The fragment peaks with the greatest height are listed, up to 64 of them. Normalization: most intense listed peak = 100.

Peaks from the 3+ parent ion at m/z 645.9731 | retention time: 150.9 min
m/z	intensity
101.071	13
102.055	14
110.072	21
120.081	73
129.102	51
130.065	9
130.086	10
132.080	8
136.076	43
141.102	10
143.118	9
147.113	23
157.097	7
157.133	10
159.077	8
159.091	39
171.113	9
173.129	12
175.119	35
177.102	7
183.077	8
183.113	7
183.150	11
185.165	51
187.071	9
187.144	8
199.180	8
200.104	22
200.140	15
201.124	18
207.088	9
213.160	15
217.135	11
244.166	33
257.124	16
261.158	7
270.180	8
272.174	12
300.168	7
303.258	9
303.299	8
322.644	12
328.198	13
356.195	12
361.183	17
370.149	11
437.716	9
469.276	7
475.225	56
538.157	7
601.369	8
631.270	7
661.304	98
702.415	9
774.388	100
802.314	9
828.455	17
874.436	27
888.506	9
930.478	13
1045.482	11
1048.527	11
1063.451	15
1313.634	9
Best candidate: AQGVLFDC[Carbamidomethyl]DGVLWNGER (confident)
Modifications: carbamidomethylation on C8 | Formula: C84H126N24O27S | Calculated mass: 1934.8945 Da | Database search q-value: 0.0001 | From protein: Chronophin (PDXP, Q96GD0) | Order not fixed by the main ion series: A1-Q2, F6-D9, G15-E16
Ion assignments: y1 at 175.12, y3 at 361.18, y4 at 475.23, y5 at 661.30, y6 at 774.39, y8 at 930.48, b2 at 200.10, b3 at 257.12, b4 at 356.20, b5 at 469.28, b10 at 1063.45, y5-NH3^2+ at 322.64, b2-NH3 at 183.08, a4 at 328.20, internal-GV-CO at 129.10, internal-GV at 157.10, internal-GE-CO at 159.08, internal-VL-CO at 185.17, internal-GE at 187.07, internal-VL at 213.16, internal-LF at 261.16, internal-GVL at 270.18, internal-LW-CO at 272.17, internal-LW at 300.17, internal-FDC[Carbamidomethyl]D at 538.16, imm Q at 101.07, imm E at 102.06, imm F at 120.08, imm W at 159.09

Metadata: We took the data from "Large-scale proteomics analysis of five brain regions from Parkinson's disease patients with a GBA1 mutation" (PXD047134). The biological material was derived from Homo sapiens. Sample conditions: material: brain tissue; clinical group: idiopathic Parkinson's disease. The protease here was trypsin. MS2 spectra: HCD, acquired on Q Exactive HF.